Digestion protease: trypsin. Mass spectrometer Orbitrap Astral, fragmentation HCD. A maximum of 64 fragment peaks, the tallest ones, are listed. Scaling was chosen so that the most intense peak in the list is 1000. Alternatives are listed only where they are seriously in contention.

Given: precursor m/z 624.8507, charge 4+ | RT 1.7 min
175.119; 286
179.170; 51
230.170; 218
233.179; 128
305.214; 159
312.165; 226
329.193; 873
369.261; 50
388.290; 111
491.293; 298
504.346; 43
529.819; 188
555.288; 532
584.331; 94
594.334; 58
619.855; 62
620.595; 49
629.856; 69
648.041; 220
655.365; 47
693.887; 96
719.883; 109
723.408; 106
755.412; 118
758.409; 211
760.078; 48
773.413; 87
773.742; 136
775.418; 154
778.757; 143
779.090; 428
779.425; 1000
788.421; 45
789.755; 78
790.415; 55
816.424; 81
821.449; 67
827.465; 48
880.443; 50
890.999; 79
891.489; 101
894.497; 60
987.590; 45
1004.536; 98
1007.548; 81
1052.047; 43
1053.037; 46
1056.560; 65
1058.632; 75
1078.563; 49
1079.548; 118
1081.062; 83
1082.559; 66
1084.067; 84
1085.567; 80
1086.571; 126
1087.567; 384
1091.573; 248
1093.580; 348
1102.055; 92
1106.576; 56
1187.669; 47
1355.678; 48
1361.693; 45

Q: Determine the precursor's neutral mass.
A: Computed: 2495.374 Da. Method: (m/z − 1.00728) × 4.

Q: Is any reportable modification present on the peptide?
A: Yes, modified as follows: a TMTpro tag on the N-terminus, a TMTpro tag on K1 and a TMTpro tag on K10.

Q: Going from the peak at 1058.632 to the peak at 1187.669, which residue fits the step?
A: They sit 129.037 apart, and that matches glutamate (E) (residue mass 129.043).

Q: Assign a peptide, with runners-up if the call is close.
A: (+304.21)-K(+304.21)EDEGAAEAK(+304.21)PEPGR
Match confidence: 99%

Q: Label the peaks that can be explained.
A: y1+ at 175.119, tag ion at 305.214, y3-NH3+ at 312.165, y3+ at 329.193, b1++ at 369.261, b3++ at 491.293, internal AK(+304.21) at 504.346, y7++ at 529.819, y5+ at 555.288, b5++ at 584.331, y8++ at 594.334, b6++ at 619.855, prec-NH3++++ at 620.595, y9++ at 629.856, b10+++ at 648.041, b7++ at 655.365, y11++ at 693.887, b8++ at 719.883, b12+++ at 723.408, b9++ at 755.412, y12++ at 758.409, y14++ at 880.443, y6+ at 987.590, y7+ at 1058.632, y8+ at 1187.669

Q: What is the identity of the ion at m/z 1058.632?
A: The peak at m/z 1058.632 comes from y7+, that is, the last 7 residues (AKPEPGR), charge 1+.